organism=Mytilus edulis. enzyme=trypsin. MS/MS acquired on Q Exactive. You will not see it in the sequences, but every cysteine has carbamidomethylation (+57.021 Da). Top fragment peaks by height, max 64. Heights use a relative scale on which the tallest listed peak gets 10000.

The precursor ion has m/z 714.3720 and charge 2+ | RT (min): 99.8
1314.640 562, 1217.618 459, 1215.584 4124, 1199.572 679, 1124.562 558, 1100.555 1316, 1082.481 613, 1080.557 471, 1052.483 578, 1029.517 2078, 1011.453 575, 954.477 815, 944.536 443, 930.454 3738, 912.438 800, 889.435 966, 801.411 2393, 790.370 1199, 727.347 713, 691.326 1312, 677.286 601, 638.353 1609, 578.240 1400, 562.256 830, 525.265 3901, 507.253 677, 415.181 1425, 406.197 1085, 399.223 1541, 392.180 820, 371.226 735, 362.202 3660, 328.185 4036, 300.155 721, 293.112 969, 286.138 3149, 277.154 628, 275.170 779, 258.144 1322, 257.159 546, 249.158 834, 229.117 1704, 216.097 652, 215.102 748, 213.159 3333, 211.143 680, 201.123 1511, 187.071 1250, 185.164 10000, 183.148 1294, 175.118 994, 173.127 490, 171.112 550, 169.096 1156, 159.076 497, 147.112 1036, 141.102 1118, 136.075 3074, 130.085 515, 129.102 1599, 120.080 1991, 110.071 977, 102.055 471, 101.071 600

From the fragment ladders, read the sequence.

Precursor neutral mass is 1426.729 Da (m/z 714.3720, charge state 2+).

y series, read from the C-terminus, beginning at water plus a proton (19.018):
y1 147.112: +128.094 = K
y2 275.170: +128.058 = Q
y3 362.202: +87.032 = S
y4 525.265: +163.063 = Y
y5 638.353: +113.088 = L/I
y6 801.411: +163.058 = Y
y7 930.454: +129.043 = E
y8 1029.517: +99.063 = V
y9 1100.555: +71.038 = A
y10 1215.584: +115.029 = D
Interval from the last y ion to the full peptide (MH+): 212.15 = tentatively L/I + V, order unknown

b ions: N-terminus first, starting mass one proton (1.007):
b2 213.159: +212.152 = tentatively L/I + V, order unknown
b3 328.185: +115.026 = D
b4 399.223: +71.038 = A

Combined: <212.152>DAVEYLYSQK. These steps give only the mass of each gap. Mass does not tell L from I, so L stands for either.

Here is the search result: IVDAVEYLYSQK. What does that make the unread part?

IV weighs 212.152, for the gap of 212.152.
The whole peptide comes to 1426.734 Da, against 1426.729 measured.

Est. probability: 0.99
Fragment matches: {"a(2)": 185.164, "y(10)": 1215.584, "b(3)": 328.185, "y(4)": 525.265, "y(7)": 930.454, "y(3)": 362.202, "b(2)": 213.159, "int VDA": 286.138, "imm Y": 136.075, "y(6)": 801.411, "y(8)": 1029.517, "int VE": 229.117, "y(5)": 638.353, "y(1)-H2O": 129.102, "b(4)": 399.223, "int VE-CO": 201.123, "int DAVE": 415.181, "y(2)-NH3": 258.144, "y(9)": 1100.555, "int DA": 187.071, "int EYL": 406.197, "y(1)": 147.112, "int EY": 293.112, "int YL-CO": 249.158, "int VEY": 392.180, "y(7)-H2O": 912.438, "y(2)": 275.170, "int VD": 215.102, "a(4)": 371.226, "int AVE": 300.155, "y(4)-H2O": 507.253, "int SQ": 216.097, "int YL": 277.154, "imm Q": 101.071, "int AV": 171.112, "y(2)-H2O": 257.159, "y(1)-NH3": 130.085, "int DA-CO": 159.076, "imm E": 102.055}